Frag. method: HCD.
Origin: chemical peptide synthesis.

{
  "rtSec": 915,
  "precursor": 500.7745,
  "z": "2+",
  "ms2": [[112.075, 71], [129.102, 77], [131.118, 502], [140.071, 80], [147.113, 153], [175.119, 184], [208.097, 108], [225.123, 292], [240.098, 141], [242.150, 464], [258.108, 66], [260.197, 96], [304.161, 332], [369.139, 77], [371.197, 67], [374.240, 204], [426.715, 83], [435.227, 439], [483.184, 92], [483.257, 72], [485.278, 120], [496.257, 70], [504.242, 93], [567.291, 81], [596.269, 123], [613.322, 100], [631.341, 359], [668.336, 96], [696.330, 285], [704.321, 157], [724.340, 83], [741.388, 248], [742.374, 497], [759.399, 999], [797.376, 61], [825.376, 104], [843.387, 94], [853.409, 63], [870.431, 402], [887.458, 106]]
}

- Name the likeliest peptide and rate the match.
  LQQEQNLK
Confidence in the match: very high

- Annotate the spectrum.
  y6 = 759.40 | y6-NH3 = 742.37 | b2 = 242.15 | y7-H2O++ = 435.23 | y7-NH3 = 870.43 | y5 = 631.34 | b2-NH3 = 225.12 | y6-H2O = 741.39 | y3 = 374.24 | y1 = 147.11 | int. QE-H2O = 240.10 | y7 = 887.46 | y2 = 260.20 | y1-H2O = 129.10 | y6-H2O++ = 371.20 | int. QE = 258.11

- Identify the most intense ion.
  Assignment for m/z 759.399: y6, i.e. the last 6 residues (QEQNLK), charge 1+.

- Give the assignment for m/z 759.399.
  The identity of the m/z 759.399 peak is y6: the last 6 residues (QEQNLK), charge 1+.

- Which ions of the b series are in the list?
  b2.